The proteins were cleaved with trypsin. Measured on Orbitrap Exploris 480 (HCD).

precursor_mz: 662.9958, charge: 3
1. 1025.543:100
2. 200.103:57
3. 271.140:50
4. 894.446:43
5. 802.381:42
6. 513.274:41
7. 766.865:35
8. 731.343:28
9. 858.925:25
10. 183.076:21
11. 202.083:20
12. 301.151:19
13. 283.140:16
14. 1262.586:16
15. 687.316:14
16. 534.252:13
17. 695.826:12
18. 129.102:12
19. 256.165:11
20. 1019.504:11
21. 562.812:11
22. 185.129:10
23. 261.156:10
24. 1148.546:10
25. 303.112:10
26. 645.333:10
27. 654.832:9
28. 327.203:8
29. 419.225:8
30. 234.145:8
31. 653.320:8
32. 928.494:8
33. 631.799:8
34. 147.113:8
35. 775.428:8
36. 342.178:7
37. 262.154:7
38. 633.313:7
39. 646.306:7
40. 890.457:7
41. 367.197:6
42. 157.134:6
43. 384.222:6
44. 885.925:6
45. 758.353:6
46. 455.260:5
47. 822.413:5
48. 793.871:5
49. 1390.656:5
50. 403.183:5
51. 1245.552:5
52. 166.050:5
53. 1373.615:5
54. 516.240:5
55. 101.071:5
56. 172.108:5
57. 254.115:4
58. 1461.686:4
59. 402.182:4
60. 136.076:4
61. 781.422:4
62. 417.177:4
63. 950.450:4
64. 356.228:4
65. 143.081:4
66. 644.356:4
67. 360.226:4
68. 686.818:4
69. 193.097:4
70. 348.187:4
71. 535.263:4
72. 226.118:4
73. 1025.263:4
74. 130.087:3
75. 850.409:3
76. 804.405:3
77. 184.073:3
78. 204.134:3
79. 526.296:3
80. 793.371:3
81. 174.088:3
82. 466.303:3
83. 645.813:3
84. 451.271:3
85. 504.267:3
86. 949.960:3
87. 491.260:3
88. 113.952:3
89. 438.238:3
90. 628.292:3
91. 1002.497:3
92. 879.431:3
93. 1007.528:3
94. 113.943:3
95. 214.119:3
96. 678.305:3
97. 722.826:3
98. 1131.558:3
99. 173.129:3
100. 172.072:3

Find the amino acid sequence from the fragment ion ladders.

Converting the precursor at m/z 662.9958 (3+) to neutral mass gives 1985.966 Da.

From a start of water plus a proton (19.018), the y ions read from the C-terminal end:
y1 147.113: +128.095 = K
y2 234.145: +87.032 = S
y3 348.187: +114.042 = N
y4 419.225: +71.038 = A
y5 534.252: +115.027 = D
y7 775.428: +241.176 = possibly K + L/I
y8 890.457: +115.029 = D
y9 1019.504: +129.047 = E
y10 1148.546: +129.042 = E
y11 1262.586: +114.040 = N
y12 1390.656: +128.070 = Q
y13 1461.686: +71.030 = A
Mass difference, last y ion to MH+: 525.29 = a stretch of undetermined residues

b ladder, read from the N-terminal end, beginning with a proton (1.007):
b2 200.103: +199.096 = possibly A + Q
b3 271.140: +71.037 = A
b4 384.222: +113.082 = L/I
b5 455.260: +71.038 = A
b6 526.296: +71.036 = A

The steps fix <199.096>ALAAAQNEED<241.176>DANSK, where a mass stands for residues that they leave open. Each L may be isoleucine.

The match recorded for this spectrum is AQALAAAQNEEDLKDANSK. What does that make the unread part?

- AQ: calculated 199.096, observed 199.096
- LK: calculated 241.179, observed 241.176
Total: 1985.965 Da calculated, 1985.966 Da from the precursor.

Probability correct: 99%
Ion assignments:
* 147.113 = y1
* 234.145 = y2
* 348.187 = y3
* 419.225 = y4
* 534.252 = y5
* 775.428 = y7
* 890.457 = y8
* 1019.504 = y9
* 1148.546 = y10
* 1262.586 = y11
* 631.799 = y11++
* 1390.656 = y12
* 695.826 = y12++
* 1461.686 = y13
* 731.343 = y13++
* 766.865 = y14++
* 802.381 = y15++
* 858.925 = y16++
* 894.446 = y17++
* 200.103 = b2
* 271.140 = b3
* 384.222 = b4
* 455.260 = b5
* 526.296 = b6
* 129.102 = y1-H2O
* 130.087 = y1-NH3
* 516.240 = y5-H2O
* 1245.552 = y11-NH3
* 1373.615 = y12-NH3
* 686.818 = y12-H2O++
* 687.316 = y12-NH3++
* 722.826 = y13-NH3++
* 758.353 = y14-NH3++
* 793.371 = y15-H2O++
* 793.871 = y15-NH3++
* 850.409 = y16-NH3++
* 885.925 = y17-NH3++
* 949.960 = y18-NH3++
* 183.076 = b2-NH3
* 254.115 = b3-NH3
* 367.197 = b4-NH3
* 438.238 = b5-NH3
* 822.413 = b9-NH3
* 172.108 = a2
* 356.228 = a4
* 143.081 = int(AA)
* 157.134 = int(AL-CO)
* 174.088 = int(NS-CO)
* 184.073 = int(NS-H2O)
* 185.129 = int(AL)
* 202.083 = int(NS)
* 214.119 = int(AAA)
* 256.165 = int(ALA)
* 327.203 = int(ALAA)
* 342.178 = int(AAAQ)
* 101.071 = Q immonium